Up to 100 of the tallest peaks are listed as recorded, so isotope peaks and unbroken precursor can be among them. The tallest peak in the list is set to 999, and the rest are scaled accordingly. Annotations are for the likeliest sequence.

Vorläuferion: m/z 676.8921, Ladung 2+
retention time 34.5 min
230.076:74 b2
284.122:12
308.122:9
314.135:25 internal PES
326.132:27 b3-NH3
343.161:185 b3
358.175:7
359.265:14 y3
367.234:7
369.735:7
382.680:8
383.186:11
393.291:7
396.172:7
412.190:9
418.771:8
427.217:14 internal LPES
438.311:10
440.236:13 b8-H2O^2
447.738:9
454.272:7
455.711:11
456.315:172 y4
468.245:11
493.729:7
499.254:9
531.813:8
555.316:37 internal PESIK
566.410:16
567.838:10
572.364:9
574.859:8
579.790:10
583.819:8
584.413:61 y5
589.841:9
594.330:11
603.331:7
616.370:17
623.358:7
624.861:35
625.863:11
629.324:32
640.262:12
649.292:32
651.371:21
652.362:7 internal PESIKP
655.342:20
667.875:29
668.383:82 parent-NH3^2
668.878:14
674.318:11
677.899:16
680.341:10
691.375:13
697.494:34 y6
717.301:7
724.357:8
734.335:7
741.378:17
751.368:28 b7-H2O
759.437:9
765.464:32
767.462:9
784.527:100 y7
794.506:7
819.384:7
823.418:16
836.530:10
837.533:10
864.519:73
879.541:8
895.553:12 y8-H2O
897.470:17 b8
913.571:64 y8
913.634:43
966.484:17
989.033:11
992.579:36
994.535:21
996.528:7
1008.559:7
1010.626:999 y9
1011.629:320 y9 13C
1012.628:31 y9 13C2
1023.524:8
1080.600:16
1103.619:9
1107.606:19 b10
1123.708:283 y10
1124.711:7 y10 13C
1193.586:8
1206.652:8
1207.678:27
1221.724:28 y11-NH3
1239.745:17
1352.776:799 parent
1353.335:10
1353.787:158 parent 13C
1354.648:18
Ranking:
  NDLPESIKPIVK, probability 99%
Molecular formula: C61H105N15O19; Calculated mass: 1351.7711 Da; Backbone bonds with an ion: 9 of 11; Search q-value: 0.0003; Cleavage: one end was not made by the enzyme; Order not fixed by the main ion series: N1-D2, V11-K12

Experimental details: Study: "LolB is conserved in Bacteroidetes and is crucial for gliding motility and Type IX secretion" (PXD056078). Species: Flavobacterium johnsoniae. The peptides result from digestion with trypsin. Mass spectrometer: timsTOF Pro.